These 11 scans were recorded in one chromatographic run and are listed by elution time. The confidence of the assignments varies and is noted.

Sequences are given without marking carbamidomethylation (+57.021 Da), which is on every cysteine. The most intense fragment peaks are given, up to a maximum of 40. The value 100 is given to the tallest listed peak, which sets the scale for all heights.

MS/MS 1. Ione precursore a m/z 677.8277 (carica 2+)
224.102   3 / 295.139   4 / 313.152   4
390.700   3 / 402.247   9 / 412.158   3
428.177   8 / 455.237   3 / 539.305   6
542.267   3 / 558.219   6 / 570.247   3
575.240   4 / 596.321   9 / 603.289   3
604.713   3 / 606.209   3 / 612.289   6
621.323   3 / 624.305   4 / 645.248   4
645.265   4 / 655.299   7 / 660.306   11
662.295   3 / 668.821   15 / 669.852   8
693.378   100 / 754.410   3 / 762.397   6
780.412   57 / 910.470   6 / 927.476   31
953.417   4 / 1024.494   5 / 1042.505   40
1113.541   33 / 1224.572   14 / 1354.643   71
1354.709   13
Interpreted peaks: y5 at 693.378, y6 +S at 780.412, y6++ at 390.700, y7 +F at 927.476, y8 +D at 1042.505, b3 +QSP at 313.152, b4 +D at 428.177, b5 +F at 575.240, y6-H2O at 762.397, y7-H2O++ at 455.237, y8-H2O at 1024.494, b3-H2O at 295.139, b5-NH3 at 558.219, b6-NH3 at 645.248, prec-H2O++ at 668.821, prec at 1354.643, int(PDFSR) at 603.289
Peptide candidates:
#1 QSPDFSRDM(+15.99)KK | highly likely

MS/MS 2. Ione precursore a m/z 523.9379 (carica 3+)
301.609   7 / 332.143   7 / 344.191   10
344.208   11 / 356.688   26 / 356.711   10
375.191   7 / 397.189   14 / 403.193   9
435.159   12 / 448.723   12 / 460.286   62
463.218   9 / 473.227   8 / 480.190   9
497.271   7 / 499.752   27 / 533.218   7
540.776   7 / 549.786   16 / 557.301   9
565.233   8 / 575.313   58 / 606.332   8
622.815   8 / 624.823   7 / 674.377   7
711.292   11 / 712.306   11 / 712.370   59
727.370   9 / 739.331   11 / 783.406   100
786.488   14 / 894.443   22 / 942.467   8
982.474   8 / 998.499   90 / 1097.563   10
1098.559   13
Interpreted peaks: y4 at 460.286, y5 +D at 575.313, y6 +H at 712.370, y6++ at 356.688, y7 +A at 783.406, y9 +SQ at 998.499, y9++ at 499.752, y10 +V at 1097.563, y11++ +F at 622.815, y5-H2O at 557.301, y8-NH3 at 894.443, y10-NH3++ at 540.776, y10 isotope at 1098.559
Peptide candidates:
#1 VEPFVSQAHDTAIR | almost certain

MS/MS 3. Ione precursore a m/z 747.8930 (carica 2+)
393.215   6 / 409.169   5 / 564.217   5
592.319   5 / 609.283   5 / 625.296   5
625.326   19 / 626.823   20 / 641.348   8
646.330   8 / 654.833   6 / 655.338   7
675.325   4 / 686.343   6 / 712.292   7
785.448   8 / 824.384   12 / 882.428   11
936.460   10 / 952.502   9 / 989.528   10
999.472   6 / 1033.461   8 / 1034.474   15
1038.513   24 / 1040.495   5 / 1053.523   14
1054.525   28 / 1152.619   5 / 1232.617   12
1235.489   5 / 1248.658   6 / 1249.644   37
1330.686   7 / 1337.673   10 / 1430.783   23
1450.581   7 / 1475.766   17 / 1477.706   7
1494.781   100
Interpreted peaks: y3 +DM(+15.99)K at 409.169, y5 +SI at 609.283, y9 at 1053.523, b7 at 785.448, y9-CH4SO at 989.528, b11-H2O++ at 592.319, b12-H2O at 1330.686, prec at 1494.781
Peptide candidates:
#1 VDVKPFVTSIDM(+15.99)K | highly likely

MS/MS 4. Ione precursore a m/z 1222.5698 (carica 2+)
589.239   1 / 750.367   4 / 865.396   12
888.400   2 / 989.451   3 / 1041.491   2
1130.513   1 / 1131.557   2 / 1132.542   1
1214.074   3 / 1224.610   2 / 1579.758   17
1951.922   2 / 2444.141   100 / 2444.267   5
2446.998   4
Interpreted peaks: y7 at 888.400, y8 +T at 989.451, y14 at 1579.758, y18 at 1951.922, b7 at 750.367, b8 +D at 865.396, b10-H2O at 1041.491, prec at 2444.141
Peptide candidates:
#1 YLSEGLSDPPAPVETPQEEETR | about even

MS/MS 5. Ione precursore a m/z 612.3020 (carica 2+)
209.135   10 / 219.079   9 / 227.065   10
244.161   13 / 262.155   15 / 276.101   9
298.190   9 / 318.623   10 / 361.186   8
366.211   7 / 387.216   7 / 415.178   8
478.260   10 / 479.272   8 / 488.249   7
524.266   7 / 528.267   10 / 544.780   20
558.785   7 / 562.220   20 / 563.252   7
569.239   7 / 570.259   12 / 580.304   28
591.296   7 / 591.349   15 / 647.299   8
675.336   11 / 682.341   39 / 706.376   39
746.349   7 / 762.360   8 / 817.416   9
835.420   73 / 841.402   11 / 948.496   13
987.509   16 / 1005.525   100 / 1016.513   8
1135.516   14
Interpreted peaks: y2 +PK at 244.161, y4 +FS at 478.260, y5 +L at 591.349, y6 +D at 706.376, y7 +E at 835.420, y8 +L at 948.496, y9 +G at 1005.525, b2 +AM(+15.99) at 219.079, b3 +G at 276.101, y7-H2O at 817.416, y9-H2O at 987.509, b7-CH4SO at 682.341, prec-CH4SO++ at 580.304
Peptide candidates:
#1 AM(+15.99)GLEDLFSPK | almost certain

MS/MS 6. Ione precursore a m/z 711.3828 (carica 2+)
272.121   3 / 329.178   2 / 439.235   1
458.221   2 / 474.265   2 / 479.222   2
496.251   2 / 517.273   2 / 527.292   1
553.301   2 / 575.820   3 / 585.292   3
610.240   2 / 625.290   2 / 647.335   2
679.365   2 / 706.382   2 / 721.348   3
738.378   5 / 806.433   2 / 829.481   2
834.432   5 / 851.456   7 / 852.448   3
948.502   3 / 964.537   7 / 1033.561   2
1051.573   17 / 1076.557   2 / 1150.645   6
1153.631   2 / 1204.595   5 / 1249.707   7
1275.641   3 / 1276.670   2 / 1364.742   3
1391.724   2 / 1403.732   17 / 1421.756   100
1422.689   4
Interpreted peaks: y8 at 851.456, y9 +L at 964.537, y10 +S at 1051.573, y11 +V at 1150.645, y11++ at 575.820, b3 +SSP at 272.121, b5 +VS at 458.221, b12 at 1204.595, b13 +A at 1275.641, y8-NH3 at 834.432, y9-NH3++ at 474.265, y10-H2O at 1033.561, b6-H2O at 553.301, prec at 1421.756, int(LSQ) at 329.178
Peptide candidates:
#1 SSPVSLSQFSLAAK | highly likely

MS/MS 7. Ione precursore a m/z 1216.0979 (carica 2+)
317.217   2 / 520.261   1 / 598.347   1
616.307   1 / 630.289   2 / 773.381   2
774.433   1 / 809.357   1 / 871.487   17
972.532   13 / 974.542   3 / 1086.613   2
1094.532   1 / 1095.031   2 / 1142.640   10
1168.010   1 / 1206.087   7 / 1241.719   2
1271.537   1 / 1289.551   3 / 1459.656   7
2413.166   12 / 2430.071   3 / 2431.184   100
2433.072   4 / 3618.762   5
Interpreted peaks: y3 +IGK at 317.217, y8 at 774.433, y9 +P at 871.487, y10 +T at 972.532, y12 +GI at 1142.640, y13 +V at 1241.719, b5 at 630.289, b11 at 1289.551, b13 +GI at 1459.656, y6-H2O at 598.347, b11-H2O at 1271.537, prec at 2431.184
Peptide candidates:
#1 MIQEQGDECVVGITPSADAIIGK | highly likely

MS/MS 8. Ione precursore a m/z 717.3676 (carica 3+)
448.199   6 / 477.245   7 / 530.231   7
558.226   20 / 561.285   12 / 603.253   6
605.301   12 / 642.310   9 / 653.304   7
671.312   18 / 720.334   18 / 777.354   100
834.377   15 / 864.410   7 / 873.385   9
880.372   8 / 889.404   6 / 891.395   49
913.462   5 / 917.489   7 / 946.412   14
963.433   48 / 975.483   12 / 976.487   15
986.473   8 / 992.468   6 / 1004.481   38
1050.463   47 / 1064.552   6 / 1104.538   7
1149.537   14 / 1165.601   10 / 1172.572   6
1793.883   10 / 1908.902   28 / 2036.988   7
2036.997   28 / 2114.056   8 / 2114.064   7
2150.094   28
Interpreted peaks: y4 at 448.199, y5 +I at 561.285, y8 +DKI at 917.489, y9 +F at 1064.552, y10 +T at 1165.601, y16 at 1793.883, y17 +D at 1908.902, y18 +K at 2036.997
Peptide candidates:
#1 LKDGAELEETFDKIIDEGK | highly likely
Another precursor seems to contribute: EGSHFIYGIVSWGDQCGLK (3+, m/z 718.34): y4 at 477.245, b5 at 558.226, y5 at 605.301, b6 at 671.312, y6 at 720.334, y7 at 777.354, b7 at 834.377, b8 at 891.395, y8 at 963.433, b9 at 1004.481, y9 at 1050.463, y10 at 1149.537

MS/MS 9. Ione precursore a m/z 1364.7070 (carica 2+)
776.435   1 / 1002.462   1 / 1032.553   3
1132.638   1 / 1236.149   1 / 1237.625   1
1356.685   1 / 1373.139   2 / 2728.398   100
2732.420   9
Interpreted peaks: y7 at 776.435, y9 +QQ at 1032.553, y22++ at 1236.149, prec at 2728.398
Peptide candidates:
#1 SAVIQCVNEPVASLEVQQAAIQAFR | about even

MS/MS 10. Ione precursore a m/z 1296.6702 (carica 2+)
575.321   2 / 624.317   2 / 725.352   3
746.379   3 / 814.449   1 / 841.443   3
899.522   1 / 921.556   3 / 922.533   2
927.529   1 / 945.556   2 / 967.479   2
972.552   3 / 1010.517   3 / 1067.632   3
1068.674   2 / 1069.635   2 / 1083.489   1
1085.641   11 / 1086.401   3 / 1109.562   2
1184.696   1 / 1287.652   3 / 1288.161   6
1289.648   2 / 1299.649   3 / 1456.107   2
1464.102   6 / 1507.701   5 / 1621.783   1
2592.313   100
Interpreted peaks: y5 at 624.317, y6 +T at 725.352, y8 +LE at 967.479, y14 at 1507.701, y21++ at 1109.562, b5 at 575.321, b7 +NG at 746.379, b9 +LL at 972.552, b10 +L at 1085.641, b8-H2O at 841.443, b10-H2O at 1067.632, prec-H2O++ at 1287.652, prec-NH3++ at 1288.161, prec at 2592.313
Peptide candidates:
#1 IFNSINGLLLPGGDVDLETSQFSR | highly likely

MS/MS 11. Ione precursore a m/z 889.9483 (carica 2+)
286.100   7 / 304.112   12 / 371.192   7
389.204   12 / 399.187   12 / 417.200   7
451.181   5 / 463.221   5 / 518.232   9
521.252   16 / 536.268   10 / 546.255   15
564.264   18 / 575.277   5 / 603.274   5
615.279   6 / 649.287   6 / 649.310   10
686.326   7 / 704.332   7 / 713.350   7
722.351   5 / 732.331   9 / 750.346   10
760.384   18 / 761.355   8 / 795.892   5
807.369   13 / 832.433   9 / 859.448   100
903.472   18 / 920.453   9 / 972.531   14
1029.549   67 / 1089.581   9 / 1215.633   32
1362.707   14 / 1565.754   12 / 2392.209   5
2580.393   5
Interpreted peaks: y4 at 521.252, y5 +Q at 649.310, y7 +PL at 859.448, y8 +L at 972.531, y9 +G at 1029.549, y10 +W at 1215.633, y11 +F at 1362.707, b3 +TDS at 304.112, b4 +L at 417.200, b5 +F at 564.264, b6 +W at 750.346, b7 +G at 807.369, b8 +L at 920.453, b3-H2O at 286.100, b4-H2O at 399.187, b5-H2O at 546.255, b6-H2O at 732.331, a4 at 389.204, a5 at 536.268, a6 at 722.351, int(DSLF) at 463.221
Peptide candidates:
#1 TDSLFWGLPLQMGWK | almost certain

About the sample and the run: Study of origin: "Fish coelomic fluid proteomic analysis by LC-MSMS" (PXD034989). The peptides come from proteins digested with trypsin. Tandem mass spectra were obtained on timsTOF Pro.